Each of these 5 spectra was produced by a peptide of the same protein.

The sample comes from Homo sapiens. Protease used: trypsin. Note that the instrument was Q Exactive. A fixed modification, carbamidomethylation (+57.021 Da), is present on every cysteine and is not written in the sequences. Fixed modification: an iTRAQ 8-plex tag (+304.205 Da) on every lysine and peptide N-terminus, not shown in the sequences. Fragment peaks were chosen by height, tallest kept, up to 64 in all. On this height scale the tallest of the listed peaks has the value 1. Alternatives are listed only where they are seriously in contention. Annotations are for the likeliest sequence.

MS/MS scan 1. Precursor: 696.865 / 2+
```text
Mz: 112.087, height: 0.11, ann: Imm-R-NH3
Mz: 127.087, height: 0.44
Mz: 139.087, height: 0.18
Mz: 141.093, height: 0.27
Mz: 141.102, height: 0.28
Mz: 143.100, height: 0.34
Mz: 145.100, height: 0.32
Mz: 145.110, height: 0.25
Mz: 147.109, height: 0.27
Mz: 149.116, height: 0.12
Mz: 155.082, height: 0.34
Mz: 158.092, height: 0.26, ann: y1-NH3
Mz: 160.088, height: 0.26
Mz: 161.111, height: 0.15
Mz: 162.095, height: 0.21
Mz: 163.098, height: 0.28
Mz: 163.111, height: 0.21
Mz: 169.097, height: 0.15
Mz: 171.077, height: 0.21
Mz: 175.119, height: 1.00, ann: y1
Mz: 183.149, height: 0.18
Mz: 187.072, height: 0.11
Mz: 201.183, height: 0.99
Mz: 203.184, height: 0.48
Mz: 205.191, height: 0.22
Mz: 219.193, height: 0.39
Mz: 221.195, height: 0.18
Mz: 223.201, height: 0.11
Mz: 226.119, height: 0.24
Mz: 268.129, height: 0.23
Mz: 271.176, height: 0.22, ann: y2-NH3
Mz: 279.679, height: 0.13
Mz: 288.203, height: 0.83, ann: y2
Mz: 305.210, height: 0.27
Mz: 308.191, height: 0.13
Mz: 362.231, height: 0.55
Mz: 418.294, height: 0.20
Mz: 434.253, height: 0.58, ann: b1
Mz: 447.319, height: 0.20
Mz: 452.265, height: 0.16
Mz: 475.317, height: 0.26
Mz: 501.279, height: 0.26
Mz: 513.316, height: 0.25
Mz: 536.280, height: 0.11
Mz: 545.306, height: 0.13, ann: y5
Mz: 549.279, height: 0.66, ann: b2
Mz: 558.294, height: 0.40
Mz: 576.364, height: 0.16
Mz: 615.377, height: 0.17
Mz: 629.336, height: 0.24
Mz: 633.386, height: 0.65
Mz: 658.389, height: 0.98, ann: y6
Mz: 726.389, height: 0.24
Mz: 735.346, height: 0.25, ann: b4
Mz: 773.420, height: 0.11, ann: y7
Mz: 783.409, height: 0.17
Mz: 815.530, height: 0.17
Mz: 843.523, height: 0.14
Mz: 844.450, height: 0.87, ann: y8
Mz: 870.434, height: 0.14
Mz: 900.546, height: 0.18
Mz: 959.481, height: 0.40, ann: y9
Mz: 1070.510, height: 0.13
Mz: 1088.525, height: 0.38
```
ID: EN(+0.98)ADLAGELR
How sure: 99%
Also possible: none found

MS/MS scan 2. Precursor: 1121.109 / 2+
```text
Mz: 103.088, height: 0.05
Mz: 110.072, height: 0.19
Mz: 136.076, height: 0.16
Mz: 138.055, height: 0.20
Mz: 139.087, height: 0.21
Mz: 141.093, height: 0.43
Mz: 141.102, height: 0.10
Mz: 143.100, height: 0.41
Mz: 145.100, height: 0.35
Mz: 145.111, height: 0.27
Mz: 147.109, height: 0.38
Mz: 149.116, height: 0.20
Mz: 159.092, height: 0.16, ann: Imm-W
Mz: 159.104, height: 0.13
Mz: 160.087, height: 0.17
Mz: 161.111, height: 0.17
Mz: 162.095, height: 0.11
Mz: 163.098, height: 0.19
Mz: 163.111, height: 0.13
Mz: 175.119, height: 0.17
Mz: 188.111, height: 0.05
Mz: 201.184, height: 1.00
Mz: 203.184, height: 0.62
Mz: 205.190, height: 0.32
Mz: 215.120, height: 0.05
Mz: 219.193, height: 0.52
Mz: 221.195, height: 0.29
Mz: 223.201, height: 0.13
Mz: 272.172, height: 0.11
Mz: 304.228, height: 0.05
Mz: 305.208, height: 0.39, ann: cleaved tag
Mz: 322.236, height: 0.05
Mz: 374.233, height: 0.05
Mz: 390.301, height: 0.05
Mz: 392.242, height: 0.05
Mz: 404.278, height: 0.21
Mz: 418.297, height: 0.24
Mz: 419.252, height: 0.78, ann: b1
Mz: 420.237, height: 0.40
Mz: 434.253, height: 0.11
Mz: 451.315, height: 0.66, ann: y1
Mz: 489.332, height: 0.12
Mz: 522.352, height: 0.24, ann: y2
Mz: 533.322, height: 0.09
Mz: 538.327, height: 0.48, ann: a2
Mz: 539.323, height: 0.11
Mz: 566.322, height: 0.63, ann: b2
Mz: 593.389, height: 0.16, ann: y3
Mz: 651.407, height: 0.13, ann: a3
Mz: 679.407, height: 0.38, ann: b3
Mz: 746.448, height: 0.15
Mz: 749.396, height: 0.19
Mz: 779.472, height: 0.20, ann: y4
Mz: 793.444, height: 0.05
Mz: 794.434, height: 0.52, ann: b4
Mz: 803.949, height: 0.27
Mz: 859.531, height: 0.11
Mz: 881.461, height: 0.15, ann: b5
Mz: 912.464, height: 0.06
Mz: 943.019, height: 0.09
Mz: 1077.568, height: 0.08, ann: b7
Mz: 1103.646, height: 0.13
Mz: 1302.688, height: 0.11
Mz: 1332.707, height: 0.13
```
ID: NFIN(+0.98)SPVAQADWAAK
How sure: 99%
Also possible: none found

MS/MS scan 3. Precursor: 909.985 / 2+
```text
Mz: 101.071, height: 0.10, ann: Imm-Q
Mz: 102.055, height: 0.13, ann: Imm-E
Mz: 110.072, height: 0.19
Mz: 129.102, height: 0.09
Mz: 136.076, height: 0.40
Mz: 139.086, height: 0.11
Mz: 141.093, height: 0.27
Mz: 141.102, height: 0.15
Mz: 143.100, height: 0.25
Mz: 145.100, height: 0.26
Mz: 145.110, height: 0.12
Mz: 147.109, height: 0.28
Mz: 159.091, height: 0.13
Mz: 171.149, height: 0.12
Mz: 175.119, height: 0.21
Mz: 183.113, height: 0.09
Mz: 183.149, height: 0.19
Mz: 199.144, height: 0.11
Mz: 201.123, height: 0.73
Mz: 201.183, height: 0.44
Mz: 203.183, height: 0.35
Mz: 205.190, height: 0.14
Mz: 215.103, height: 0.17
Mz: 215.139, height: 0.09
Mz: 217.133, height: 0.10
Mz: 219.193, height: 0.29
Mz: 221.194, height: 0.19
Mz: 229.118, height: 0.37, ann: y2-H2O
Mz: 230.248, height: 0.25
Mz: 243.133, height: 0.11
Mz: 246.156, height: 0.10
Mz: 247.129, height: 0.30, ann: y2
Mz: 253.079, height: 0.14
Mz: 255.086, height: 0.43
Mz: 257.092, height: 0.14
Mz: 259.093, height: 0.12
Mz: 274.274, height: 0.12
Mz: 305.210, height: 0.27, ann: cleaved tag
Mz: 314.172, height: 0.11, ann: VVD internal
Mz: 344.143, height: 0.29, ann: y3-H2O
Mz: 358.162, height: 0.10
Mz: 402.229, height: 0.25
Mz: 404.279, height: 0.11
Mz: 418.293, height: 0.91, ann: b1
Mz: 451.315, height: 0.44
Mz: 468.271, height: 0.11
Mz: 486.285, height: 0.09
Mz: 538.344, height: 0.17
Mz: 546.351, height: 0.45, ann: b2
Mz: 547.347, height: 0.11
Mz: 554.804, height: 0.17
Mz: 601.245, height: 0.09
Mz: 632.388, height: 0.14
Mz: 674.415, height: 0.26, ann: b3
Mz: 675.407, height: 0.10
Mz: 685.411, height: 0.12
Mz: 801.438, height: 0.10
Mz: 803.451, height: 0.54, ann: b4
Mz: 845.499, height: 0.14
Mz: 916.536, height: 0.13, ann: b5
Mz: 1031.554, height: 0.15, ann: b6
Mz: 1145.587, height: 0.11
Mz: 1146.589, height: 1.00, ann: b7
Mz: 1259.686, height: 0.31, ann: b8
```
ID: LQQELDDLVVDLD
How sure: 99%
Also possible: none found

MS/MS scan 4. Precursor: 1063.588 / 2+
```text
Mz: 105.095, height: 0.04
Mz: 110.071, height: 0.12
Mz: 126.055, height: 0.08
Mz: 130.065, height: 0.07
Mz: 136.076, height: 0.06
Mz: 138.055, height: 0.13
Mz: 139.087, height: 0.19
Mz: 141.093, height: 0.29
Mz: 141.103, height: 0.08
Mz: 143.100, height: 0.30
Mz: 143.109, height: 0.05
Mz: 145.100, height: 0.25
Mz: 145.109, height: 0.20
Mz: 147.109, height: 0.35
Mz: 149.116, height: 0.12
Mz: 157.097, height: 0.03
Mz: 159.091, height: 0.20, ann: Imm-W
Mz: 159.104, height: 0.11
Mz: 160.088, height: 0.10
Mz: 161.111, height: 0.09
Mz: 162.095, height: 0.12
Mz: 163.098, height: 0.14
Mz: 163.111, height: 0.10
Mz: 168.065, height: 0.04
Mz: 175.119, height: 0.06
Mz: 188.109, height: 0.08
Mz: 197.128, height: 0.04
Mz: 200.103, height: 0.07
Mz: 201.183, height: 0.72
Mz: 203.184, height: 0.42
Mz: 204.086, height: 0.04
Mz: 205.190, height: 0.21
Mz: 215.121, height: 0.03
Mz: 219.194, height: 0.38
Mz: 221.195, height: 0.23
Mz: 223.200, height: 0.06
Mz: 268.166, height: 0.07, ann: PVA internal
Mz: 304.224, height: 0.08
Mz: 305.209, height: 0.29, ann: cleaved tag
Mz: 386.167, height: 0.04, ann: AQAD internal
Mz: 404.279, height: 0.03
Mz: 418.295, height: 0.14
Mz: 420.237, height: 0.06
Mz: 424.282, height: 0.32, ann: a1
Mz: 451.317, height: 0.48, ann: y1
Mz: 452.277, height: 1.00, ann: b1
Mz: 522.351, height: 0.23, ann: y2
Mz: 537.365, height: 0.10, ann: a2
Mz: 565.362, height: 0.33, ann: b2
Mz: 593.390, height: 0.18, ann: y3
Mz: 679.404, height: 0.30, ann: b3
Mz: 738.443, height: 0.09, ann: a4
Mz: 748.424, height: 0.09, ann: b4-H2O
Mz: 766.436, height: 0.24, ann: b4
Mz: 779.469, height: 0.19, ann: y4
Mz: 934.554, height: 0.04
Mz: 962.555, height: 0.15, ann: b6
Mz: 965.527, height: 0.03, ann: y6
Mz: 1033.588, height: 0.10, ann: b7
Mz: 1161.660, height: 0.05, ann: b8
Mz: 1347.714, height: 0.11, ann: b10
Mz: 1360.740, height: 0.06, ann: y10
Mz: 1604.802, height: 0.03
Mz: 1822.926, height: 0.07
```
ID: FINSPVAQADWAAK
How sure: 99%
Also possible: none found

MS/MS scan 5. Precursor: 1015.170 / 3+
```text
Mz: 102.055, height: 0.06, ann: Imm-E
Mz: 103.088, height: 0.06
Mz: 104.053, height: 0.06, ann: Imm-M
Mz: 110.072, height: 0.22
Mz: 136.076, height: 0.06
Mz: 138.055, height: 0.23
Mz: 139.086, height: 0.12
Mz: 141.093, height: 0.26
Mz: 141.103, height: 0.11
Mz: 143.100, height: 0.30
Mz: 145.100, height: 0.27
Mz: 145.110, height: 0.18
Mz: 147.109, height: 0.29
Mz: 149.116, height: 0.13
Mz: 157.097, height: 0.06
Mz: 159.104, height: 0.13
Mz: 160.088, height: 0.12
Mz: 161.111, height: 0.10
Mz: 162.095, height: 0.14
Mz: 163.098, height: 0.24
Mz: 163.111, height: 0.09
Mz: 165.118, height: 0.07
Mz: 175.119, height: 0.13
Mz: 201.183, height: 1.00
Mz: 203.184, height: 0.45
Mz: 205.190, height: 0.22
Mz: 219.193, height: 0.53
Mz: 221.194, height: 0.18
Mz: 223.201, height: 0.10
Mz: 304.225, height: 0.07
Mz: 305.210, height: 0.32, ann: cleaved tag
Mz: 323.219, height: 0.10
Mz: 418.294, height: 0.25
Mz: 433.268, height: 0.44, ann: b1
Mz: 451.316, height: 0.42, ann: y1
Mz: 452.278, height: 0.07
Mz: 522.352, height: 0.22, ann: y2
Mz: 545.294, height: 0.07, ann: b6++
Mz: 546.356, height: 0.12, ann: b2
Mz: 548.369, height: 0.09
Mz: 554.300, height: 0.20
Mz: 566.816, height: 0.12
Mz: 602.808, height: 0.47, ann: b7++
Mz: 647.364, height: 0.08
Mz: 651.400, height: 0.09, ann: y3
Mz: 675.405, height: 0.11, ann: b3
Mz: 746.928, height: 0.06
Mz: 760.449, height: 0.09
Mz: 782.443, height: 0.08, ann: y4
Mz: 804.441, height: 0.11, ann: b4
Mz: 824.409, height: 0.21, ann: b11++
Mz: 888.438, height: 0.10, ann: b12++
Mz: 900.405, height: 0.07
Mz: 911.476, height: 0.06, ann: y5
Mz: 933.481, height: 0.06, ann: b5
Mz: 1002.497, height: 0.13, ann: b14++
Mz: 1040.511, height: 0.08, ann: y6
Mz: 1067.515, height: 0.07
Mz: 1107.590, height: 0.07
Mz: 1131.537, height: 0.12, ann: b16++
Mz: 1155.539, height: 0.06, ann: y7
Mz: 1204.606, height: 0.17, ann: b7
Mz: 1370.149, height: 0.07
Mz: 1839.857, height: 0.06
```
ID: QLEEERN(+0.98)SLQDQLDEEMEAK
How sure: 98%
Also possible: none found

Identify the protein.
Myosin-11 (MYH11, P35749).